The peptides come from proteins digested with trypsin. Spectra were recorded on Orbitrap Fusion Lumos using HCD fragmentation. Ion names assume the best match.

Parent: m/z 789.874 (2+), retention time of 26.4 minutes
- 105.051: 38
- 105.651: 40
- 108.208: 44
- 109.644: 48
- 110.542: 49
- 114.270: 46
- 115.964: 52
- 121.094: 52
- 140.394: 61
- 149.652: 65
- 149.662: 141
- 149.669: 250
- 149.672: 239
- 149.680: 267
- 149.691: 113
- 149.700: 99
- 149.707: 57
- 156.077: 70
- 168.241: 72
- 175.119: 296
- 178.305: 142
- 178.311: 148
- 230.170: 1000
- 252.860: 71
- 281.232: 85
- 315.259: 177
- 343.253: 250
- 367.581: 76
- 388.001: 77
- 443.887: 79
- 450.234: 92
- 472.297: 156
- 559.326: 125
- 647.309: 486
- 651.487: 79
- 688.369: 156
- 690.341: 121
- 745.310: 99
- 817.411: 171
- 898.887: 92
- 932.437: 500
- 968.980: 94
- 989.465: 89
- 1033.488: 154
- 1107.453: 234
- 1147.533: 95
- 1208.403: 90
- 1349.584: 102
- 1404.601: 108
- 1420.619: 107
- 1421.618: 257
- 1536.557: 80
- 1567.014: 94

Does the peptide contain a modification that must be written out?
Yes. Present: a TMT 6/10/11-plex tag on the N-terminus.

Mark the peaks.
230.17: cleaved tag, 932.44: b6, 647.31: y5, 175.12: y1, 343.25: b1, 1107.45: y9, 315.26: a1, 817.41: b5, 688.37: b4, 472.30: b2, 1033.49: b7, 559.33: b3, 745.31: y6-NH3, 1147.53: b8

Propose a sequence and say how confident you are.
(+229.16)-IESEEDTNQER
Match confidence: secure, 99%

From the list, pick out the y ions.
y1, y5 and y9.